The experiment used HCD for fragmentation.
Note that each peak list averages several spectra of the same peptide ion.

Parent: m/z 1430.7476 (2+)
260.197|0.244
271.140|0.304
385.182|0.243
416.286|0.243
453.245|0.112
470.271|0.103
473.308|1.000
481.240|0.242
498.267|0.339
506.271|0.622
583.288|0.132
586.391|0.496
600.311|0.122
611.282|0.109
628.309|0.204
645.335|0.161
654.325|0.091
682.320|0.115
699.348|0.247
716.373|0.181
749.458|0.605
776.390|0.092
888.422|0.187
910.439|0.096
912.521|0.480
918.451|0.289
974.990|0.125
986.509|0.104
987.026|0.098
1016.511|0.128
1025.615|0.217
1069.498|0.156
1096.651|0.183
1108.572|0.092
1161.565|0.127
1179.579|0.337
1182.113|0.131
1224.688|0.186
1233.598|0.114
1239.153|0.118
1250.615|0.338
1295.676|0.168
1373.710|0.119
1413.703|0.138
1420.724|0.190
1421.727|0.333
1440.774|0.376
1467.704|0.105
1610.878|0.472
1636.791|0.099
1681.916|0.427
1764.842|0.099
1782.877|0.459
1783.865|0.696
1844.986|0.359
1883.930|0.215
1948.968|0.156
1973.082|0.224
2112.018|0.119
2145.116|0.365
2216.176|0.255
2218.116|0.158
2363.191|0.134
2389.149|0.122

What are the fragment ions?
mz,ion
260.197,y(2)
416.286,y(4)
473.308,y(5)
586.391,y(6)
749.458,y(7)
912.521,y(8)
1025.615,y(9)
1096.651,y(10)
1224.688,y(11)
1440.774,y(13)
1610.878,y(15)
1681.916,y(16)
1844.986,y(17)
1973.082,y(18)
987.026,y(18)^2+
2145.116,y(20)
2216.176,y(21)
1108.572,y(21)^2+
2363.191,y(22)
1182.113,y(22)^2+
1295.676,y(24)^2+
1373.710,y(26)^2+
271.140,b(3)
385.182,b(4)
498.267,b(5)
645.335,b(6)
716.373,b(7)
888.422,b(9)
1016.511,b(10)
1179.579,b(11)
1250.615,b(12)
654.325,b(13)^2+
1420.724,b(14)
1636.791,b(16)
1764.842,b(17)
918.451,b(18)^2+
1948.968,b(19)
974.990,b(19)^2+
2112.018,b(20)
481.240,b(5)-NH3
628.309,b(6)-NH3
699.348,b(7)-NH3
1161.565,b(11)-H2O
1233.598,b(12)-NH3
470.271,a(5)
1421.727,precursor-H2O^2+

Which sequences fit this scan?
NGVNLFAGDKYAGLSEQALYYIGGVIK [99%]